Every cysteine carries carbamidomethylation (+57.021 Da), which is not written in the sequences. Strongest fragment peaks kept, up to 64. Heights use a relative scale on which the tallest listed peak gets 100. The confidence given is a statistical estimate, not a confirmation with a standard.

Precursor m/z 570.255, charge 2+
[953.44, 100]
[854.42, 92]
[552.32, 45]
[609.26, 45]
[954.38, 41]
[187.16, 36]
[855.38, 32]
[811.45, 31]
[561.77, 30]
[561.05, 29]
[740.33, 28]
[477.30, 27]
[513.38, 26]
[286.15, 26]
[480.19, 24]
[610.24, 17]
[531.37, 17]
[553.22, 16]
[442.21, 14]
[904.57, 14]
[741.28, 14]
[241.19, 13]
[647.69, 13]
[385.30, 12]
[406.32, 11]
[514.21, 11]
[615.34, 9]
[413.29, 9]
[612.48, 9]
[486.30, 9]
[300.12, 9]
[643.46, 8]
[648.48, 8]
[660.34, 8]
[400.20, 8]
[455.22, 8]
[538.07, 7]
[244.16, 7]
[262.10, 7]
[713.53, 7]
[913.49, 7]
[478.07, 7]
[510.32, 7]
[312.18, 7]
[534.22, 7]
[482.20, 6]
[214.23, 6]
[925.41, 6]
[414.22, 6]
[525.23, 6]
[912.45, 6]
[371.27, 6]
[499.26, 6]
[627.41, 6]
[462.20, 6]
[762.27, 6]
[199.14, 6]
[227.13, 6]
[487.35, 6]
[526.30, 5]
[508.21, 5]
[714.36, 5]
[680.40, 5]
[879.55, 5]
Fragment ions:
- 953.44: y7
- 854.42: y6
- 609.26: y4
- 954.38: y7 M+1
- 187.16: b2
- 855.38: y6 M+1
- 740.33: y5
- 477.30: y7++
- 513.38: b5-H2O
- 286.15: b3
- 480.19: y3
- 610.24: y4 M+1
- 531.37: b5
- 741.28: y5 M+1
- 514.21: b5-H2O M+1
- 660.34: b6
- 400.20: b4
- 244.16: y2-H2O
- 262.10: y2
- 462.20: y3-H2O
Best hit: SVVNMEW[Dioxidation]DK
Estimated confidence: 0.90
Modifications: dioxidation on W7
Formula: C48H74N12O18S
Theoretical neutral mass: 1138.4965 Da
Explained intensity: 56%
Backbone bonds with an ion: 6 of 8
Protein match: Bifunctional glutamate/proline--tRNA ligase (EPRS1, P07814)
Protein positions: 483-491
Organism: Homo sapiens
Precursor neutral mass: 1138.495 Da

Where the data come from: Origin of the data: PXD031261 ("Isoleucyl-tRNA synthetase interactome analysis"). The sample derives from Homo sapiens. Conditions of this sample: strain: HEK293T; material: cells (anti-Flag affinity purification eluate); treatment: bait: Flag-tagged IARS1 construct; extract: anti-Flag immunoprecipitation, in-gel trypsin digest. The protease used was trypsin. Note that the instrument was Orbitrap Fusion Lumos. Fragment m/z values are accurate only to about 0.5.